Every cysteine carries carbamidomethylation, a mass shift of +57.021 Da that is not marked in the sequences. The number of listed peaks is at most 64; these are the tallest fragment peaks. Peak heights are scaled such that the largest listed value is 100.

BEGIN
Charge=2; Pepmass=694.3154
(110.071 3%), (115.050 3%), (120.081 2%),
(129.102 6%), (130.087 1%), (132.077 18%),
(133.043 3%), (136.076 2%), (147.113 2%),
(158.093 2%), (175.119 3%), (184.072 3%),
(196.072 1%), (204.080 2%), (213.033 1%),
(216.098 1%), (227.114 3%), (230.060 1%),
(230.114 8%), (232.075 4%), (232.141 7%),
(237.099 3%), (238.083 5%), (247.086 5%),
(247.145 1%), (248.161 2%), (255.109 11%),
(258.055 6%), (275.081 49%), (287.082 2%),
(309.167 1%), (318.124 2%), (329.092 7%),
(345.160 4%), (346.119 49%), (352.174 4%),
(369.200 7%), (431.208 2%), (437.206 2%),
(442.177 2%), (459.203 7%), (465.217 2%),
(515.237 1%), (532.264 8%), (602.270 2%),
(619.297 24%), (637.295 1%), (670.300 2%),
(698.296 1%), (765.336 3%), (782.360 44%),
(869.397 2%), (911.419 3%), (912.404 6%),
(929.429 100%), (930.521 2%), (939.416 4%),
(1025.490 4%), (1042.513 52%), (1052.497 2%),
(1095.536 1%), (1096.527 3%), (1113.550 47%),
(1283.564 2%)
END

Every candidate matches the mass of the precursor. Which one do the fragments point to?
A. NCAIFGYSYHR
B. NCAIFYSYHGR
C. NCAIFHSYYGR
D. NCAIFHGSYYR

Choice B, NCAIFYSYHGR. b and y ions matched to peaks: 10 for A, 14 for B, 11 for C and 10 for D.

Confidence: 99%
Assigned peaks: 110.07 is imm. H, 120.08 is imm. F, 133.04 is imm. C(cam), 136.08 is imm. Y, 158.09 is y1-17, 175.12 is y1, 204.08 is internal-CA-28, 232.08 is internal-CA, 232.14 is y2, 247.09 is a2, 258.06 is b2-17, 275.08 is b2, 318.12 is a3, 329.09 is b3-17, 345.16 is internal-CAI, 346.12 is b3, 352.17 is y3-17, 369.20 is y3, 431.21 is a4, 442.18 is b4-17, 459.20 is b4, 465.22 is y7(2+), 515.24 is y4-17, 532.26 is y4, 602.27 is y5-17, 619.30 is y5, 637.30 is y10(2+), 765.34 is y6-17, 782.36 is y6, 911.42 is y7-18, 912.40 is y7-17, 929.43 is y7, 1025.49 is y8-17, 1042.51 is y8, 1095.54 is y9-18, 1096.53 is y9-17, 1113.55 is y9